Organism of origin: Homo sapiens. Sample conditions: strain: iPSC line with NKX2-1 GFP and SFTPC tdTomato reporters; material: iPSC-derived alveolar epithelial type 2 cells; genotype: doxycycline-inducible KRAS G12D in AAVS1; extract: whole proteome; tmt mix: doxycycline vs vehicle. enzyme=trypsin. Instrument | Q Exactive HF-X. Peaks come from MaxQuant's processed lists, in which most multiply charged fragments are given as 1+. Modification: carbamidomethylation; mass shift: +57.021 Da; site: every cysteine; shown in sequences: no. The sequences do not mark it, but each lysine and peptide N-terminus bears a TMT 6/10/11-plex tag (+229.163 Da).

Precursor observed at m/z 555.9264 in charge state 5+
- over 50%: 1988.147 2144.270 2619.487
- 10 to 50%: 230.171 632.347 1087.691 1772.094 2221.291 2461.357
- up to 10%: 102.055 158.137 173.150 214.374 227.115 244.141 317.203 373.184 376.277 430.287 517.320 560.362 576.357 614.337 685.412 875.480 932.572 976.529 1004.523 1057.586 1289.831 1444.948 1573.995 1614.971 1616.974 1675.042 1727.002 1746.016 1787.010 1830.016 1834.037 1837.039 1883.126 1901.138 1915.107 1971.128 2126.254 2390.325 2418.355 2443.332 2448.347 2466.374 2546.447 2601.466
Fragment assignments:
102.055  imm(E)
230.171  whole tag
244.141  internal-SR
317.203  b1
373.184  internal-SRE
376.277  y1
430.287  b2
517.320  b3
576.357  y3
614.337  b4-H2O
632.347  b4
685.412  internal-PTEK
875.480  b6
976.529  a7
1004.523  b7
1087.691  y6
1444.948  y7
1573.995  y8
1675.042  y9
1772.094  y10
1883.126  y11-H2O
1901.138  y11
2126.254  y13-H2O
2144.270  y13
Assignment: SLSDSREPTEKPGKAEK (99%)
Modified residues: only the fixed ones | Elemental formula: C109[13C]16H211N27[15N]4O38 | Calculated monoisotopic mass: 2774.5949 Da | Backbone bonds with an ion: 12 of 16 | From protein: Zinc finger protein 318 (ZNF318, Q5VUA4) | Position in protein: 991-1007